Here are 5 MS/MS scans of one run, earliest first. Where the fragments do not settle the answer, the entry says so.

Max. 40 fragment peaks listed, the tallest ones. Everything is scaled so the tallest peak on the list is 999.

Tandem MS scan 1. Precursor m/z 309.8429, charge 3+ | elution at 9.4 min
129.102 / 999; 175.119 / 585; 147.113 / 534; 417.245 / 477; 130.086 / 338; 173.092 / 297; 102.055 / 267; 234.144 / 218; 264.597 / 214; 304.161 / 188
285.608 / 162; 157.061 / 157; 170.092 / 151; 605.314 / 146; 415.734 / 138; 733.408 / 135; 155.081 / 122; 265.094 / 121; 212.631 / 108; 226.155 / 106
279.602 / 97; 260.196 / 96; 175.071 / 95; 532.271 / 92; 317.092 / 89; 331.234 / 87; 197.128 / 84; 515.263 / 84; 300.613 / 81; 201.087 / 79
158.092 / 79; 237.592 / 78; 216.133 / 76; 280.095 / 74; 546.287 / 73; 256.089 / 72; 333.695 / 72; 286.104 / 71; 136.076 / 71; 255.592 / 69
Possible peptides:
1) KEPEPISK [0.90]
Ions assigned:
m/z 147.113: y1
m/z 234.144: y2
m/z 129.102: y1-H2O
m/z 130.086: y1-NH3
m/z 216.133: y2-H2O
m/z 102.055: Imm-E

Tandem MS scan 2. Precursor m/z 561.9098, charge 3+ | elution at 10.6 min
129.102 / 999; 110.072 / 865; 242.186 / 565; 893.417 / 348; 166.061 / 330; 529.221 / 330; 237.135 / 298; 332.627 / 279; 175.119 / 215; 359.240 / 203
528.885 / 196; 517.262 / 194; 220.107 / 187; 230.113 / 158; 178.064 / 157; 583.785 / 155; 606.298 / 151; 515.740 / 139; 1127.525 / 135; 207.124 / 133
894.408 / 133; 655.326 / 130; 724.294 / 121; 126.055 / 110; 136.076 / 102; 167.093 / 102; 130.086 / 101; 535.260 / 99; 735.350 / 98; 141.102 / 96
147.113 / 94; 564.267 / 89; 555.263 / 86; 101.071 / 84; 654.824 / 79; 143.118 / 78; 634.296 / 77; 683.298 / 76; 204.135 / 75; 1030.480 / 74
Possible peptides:
1) VHC[+57.0215]C[+57.0215]PHGTTC[+57.0215]DLAR [0.99]
Ions assigned:
m/z 175.119: y1
m/z 359.240: y3
m/z 634.296: y5
m/z 735.350: y6
m/z 893.417: y8
m/z 1030.480: y9
m/z 515.740: y9²⁺
m/z 1127.525: y10
m/z 564.267: y10²⁺
m/z 724.294: y12²⁺
m/z 528.885: y13³⁺
m/z 237.135: b2
m/z 555.263: y10-H2O²⁺
m/z 110.072: Imm-H
m/z 529.221: y13³⁺ M+1

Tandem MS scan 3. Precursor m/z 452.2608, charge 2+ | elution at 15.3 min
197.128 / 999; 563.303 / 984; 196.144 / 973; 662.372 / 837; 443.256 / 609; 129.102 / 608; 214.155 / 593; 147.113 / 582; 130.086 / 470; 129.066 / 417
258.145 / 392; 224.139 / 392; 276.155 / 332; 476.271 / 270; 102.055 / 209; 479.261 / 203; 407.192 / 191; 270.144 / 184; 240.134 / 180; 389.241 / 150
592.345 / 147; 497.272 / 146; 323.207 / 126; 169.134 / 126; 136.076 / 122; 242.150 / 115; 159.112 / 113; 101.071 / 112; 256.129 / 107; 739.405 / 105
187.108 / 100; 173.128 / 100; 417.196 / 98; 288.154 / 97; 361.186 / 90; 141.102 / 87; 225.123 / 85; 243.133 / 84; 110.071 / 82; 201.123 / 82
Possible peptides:
1) QIVSSLEK [0.99]
Ions assigned:
m/z 147.113: y1
m/z 276.155: y2
m/z 389.241: y3
m/z 476.271: y4
m/z 563.303: y5
m/z 662.372: y6
m/z 242.150: b2
m/z 129.102: y1-H2O
m/z 130.086: y1-NH3
m/z 258.145: y2-H2O
m/z 224.139: b2-H2O
m/z 225.123: b2-NH3
m/z 323.207: b3-H2O
m/z 497.272: b5-H2O
m/z 739.405: b7-H2O
m/z 101.071: a1
m/z 214.155: a2
m/z 443.256: p-H2O²⁺
m/z 159.112: VS-CO internal
m/z 173.128: SL-CO internal
m/z 187.108: VS internal
m/z 201.123: SL internal
m/z 243.133: LE internal
m/z 270.144: SSL-H2O internal
m/z 288.154: SSL internal
m/z 417.196: SSLE internal
m/z 102.055: Imm-E

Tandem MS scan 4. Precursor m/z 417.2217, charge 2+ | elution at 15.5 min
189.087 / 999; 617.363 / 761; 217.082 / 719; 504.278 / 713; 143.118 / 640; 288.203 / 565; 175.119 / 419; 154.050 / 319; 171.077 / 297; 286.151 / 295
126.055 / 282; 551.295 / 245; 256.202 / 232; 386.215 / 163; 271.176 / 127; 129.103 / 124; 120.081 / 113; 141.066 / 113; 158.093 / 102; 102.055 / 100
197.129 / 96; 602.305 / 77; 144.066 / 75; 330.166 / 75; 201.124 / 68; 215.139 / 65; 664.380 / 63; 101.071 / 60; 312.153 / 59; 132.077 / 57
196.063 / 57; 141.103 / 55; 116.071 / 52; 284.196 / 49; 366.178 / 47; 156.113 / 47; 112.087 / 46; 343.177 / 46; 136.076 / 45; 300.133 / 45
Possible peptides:
1) SEISELR [0.25]
2) SEITDLR [0.10]
Ions assigned for the first candidate:
m/z 175.119: y1
m/z 288.203: y2
m/z 504.278: y4
m/z 617.363: y5
m/z 217.082: b2
m/z 330.166: b3
m/z 158.093: y1-NH3
m/z 271.176: y2-NH3
m/z 312.153: b3-H2O
m/z 189.087: a2
m/z 201.124: IS internal
m/z 102.055: Imm-E
m/z 112.087: Imm-R-NH3

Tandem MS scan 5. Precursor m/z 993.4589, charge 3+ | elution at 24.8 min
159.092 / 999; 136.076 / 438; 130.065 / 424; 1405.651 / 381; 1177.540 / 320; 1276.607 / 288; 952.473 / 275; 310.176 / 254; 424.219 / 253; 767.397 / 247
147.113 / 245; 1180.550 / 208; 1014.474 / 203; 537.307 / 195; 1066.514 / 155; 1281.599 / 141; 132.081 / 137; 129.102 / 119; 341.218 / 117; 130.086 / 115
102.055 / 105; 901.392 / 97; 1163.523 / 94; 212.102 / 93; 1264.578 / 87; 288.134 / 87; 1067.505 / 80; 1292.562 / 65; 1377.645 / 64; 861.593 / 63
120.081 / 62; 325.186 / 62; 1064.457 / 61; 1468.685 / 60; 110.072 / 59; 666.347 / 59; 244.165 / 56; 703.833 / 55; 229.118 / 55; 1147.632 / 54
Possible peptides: unassigned

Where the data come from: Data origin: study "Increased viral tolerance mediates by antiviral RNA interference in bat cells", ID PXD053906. Material from Pteropus alecto was analysed. The sample: strain: PaKi (bat kidney cell line); material: cell lysate immunoprecipitate; treatment: Sindbis virus (SINV-GFP) infection; dose: MOI 0.5; time: 24 h post infection; extract: J2 anti-dsRNA antibody pull-down. Proteins were digested with trypsin. Fragment spectra were generated by HCD and measured on Q Exactive HF.